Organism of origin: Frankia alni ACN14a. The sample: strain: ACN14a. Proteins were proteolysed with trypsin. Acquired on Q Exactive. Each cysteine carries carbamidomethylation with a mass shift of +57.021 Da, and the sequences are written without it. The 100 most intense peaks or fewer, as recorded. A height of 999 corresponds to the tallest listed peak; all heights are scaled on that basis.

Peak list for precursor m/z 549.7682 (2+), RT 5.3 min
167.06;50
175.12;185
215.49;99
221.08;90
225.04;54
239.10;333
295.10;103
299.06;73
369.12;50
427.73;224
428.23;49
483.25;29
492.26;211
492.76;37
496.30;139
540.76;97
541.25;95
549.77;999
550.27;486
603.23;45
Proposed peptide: DESRDHAIR
Match confidence: 98%
Other candidates: none
Modified residues: none
Elemental formula: C43H71N17O17
Calculated monoisotopic mass: 1097.5214 Da
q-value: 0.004
Measured neutral mass: 1097.522 Da
Ion assignments: 175.12 y1, 427.73 y7 2+, 428.23 y7 2+ isotope, 483.25 y8-H2O 2+, 492.26 y8 2+, 492.76 y8 2+ isotope, 496.30 y4, 540.76 precursor-H2O 2+, 541.25 precursor-NH3 2+, 549.77 precursor 2+, 550.27 precursor 2+ isotope, 603.23 b5